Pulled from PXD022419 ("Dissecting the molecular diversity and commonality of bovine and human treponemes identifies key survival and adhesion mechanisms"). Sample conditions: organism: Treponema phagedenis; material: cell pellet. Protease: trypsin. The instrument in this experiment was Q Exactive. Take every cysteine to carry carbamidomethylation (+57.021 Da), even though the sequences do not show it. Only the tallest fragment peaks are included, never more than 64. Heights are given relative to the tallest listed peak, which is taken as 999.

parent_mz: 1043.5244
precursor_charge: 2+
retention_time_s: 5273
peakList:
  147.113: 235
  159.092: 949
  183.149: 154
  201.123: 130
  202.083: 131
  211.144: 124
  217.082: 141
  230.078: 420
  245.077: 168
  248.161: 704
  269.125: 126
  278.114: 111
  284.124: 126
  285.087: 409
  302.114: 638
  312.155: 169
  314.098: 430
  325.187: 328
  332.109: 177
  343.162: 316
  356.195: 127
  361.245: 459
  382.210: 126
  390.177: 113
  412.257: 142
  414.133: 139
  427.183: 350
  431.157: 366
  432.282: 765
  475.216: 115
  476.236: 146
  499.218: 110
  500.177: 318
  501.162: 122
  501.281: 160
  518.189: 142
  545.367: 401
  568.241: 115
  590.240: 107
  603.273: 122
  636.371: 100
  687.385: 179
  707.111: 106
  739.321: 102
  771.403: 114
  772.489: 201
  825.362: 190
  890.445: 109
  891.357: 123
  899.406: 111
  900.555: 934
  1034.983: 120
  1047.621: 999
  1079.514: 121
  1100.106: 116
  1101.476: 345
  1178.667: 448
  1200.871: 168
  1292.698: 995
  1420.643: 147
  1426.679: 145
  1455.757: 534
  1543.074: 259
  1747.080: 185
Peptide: WDESLYNMFGANLLAITK
Probability correct: 0.50
Runners-up: WDESLYNMFGANLLALTK (0.50)
What each peak is (top candidate): 147.113 y1+, 159.092 imm(W), 201.123 int SL, 217.082 int ES, 245.077 int DE, 248.161 y2+, 278.114 int YN, 302.114 b2+, 314.098 int DES-H2O, 332.109 int DES, 356.195 int GANL, 361.245 y3+, 390.177 int FGAN, 412.257 int ANLL, 431.157 b3+, 432.282 y4+, 500.177 b4-H2O+, 518.189 b4+, 545.367 y5+, 772.489 y7+, 891.357 b7-NH3+, 900.555 y9+, 1047.621 y10+, 1178.667 y11+, 1292.698 y12+, 1455.757 y13+